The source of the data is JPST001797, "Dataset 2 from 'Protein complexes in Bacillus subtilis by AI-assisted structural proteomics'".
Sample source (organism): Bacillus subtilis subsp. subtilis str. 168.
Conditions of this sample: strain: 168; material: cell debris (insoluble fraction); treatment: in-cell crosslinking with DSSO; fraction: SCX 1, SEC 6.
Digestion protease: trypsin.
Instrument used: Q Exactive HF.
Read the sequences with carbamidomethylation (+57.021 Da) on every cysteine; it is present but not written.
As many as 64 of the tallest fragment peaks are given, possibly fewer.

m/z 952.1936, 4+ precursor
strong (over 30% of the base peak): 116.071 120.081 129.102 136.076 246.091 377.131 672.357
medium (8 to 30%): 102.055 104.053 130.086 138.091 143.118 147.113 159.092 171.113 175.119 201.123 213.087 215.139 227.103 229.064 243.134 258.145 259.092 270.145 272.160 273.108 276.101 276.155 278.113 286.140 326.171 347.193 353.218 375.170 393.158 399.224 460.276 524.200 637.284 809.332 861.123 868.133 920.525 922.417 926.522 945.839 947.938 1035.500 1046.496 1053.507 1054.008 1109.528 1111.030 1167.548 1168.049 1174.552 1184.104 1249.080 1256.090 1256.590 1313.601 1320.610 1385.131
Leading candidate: MNMFIGDILEEYNQNDW[Oxidation]YELNKDELPDLAEK
Est. probability: 90%
Could also be: -
Molecular formula: C168H249N39O58S2
Monoisotopic mass: 3804.7175 Da
Mass error: +7.3 ppm
Matched intensity: 61%
Bonds covered: 12 of 30
Source protein: Thioredoxin-like protein YdbP (ydbP, P96611)
Residues: 35-65
Taxon: Bacillus subtilis
Peak identities: 102.055 imm E; 104.053 imm M; 120.081 imm F; 129.102 y1-H2O; 130.086 y1-NH3; 136.076 imm Y; 143.118 internal IG-CO; 147.113 y1; 159.092 imm W; 171.113 internal IG; 213.087 internal PD; 215.139 internal LE-CO; 229.064 b2-NH3; 243.134 internal LE; 246.091 b2; 258.145 y2-H2O; 259.092 internal EE; 276.155 y2; 278.113 internal YN; 286.140 internal IGD; 326.171 internal LPD; 347.193 y3; 377.131 b3; 393.158 internal NMF; 399.224 internal IGDI; 460.276 y4; 524.200 b4; 637.284 b5; 672.357 y6; 809.332 b7; 922.417 b8; 947.938 prec-NH3⁴⁺; 1035.500 b9; 1109.528 y18-H2O²⁺